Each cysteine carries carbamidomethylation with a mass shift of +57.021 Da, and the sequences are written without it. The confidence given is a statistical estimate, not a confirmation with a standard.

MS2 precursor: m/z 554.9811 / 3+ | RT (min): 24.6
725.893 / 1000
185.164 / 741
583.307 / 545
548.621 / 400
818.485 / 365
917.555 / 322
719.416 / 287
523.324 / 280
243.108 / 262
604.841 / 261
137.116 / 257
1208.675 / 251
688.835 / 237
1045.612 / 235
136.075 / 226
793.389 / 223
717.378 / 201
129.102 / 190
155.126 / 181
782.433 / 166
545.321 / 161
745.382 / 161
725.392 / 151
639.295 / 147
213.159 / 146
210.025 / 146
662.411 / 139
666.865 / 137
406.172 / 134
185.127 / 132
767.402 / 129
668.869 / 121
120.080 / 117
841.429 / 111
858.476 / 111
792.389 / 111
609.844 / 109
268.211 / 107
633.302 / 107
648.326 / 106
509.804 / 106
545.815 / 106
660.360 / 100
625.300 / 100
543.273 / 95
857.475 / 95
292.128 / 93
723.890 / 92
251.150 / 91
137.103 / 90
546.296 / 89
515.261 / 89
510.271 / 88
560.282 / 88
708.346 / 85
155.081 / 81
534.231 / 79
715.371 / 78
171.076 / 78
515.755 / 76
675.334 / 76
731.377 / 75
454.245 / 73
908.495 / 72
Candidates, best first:
- VINQYQVVK[+8.0142]PTAER[+10.0083]	firm, 99%
Mods: a heavy SILAC label on K9 and a heavy SILAC label on R14
Formula: C61[13C]12H121N15[15N]6O22
Calculated monoisotopic mass: 1661.9220 Da
Matched intensity: 50%
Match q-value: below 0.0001
Source protein: Ubiquitin carboxyl-terminal hydrolase 10 (USP10, Q14694)
Location: 772-785
Stretches of unproven order: P10-E13
Explained peaks: 136.075 immonium Y, 185.127 y1, 185.164 a2, 213.159 b2, 243.108 internal-NQ, 292.128 internal-QY, 406.172 internal-NQY, 534.231 internal-NQYQ, 583.307 y5, 604.841 y10++, 660.360 y11-NH3++, 668.869 y11++, 717.378 y12-NH3++, 719.416 y6, 725.893 y12++, 782.433 y13++, 818.485 y7, 917.555 y8, 1045.612 y9, 1208.675 y10

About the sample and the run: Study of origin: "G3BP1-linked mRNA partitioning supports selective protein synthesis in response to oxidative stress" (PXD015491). Origin (species): Homo sapiens. The digesting enzyme was trypsin. Spectra were acquired by HCD fragmentation; the instrument was Orbitrap Fusion Lumos.